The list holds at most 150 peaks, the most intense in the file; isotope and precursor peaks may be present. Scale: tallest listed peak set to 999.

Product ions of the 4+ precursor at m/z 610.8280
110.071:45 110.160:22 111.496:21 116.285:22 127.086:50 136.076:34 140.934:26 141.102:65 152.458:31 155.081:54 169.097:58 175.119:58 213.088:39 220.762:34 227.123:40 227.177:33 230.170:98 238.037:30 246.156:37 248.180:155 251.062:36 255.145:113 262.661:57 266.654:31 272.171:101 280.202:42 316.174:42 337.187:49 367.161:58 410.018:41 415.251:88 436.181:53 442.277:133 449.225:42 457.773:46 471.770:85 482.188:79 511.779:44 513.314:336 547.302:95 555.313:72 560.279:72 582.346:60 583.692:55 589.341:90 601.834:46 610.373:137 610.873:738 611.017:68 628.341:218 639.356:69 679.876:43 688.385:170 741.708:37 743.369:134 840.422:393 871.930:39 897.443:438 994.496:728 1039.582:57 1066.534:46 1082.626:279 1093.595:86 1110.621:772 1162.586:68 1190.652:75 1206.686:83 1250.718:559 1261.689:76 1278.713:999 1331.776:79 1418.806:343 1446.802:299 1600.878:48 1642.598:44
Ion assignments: 175.119 (y1+), 272.171 (y2+), 442.277 (y4+), 513.314 (y5+), 628.341 (y6+), 743.369 (y7+), 840.422 (y8+), 897.443 (y9+), 449.225 (y9++), 994.496 (y10+), 1162.586 (y12+), 471.770 (b6++), 1039.582 (b7+), 1110.621 (b8+), 1278.713 (b10+), 688.385 (b11++), 1446.802 (b12+), 1600.878 (b14+), 255.145 (y2-NH3+), 511.779 (b7-NH3++), 1093.595 (b8-NH3+), 547.302 (b8-NH3++), 1190.652 (b9-NH3+), 1261.689 (b10-NH3+), 679.876 (b11-NH3++), 1082.626 (a8+), 1250.718 (a10+), 1418.806 (a12+), 127.086 (internal PG-CO), 141.102 (internal AP-CO), 155.081 (internal PG), 169.097 (internal AP), 213.088 (internal PD), 337.187 (internal APAP), 367.161 (internal PGPD), 482.188 (internal PGPDD), 230.170 (whole tag)
Shortlist:
1. (+229.16)-RREEAAPAPAPAPGPDDAGLPR (firm, 99%)
Mods: a TMT 6/10/11-plex tag on the N-terminus; Intensity explained: 73%; Cleavages seen: 14 of 21

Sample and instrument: This sample is of Canis lupus familiaris origin. Digestion of the proteins employed trypsin. Mass spectrometer: Orbitrap Fusion Lumos.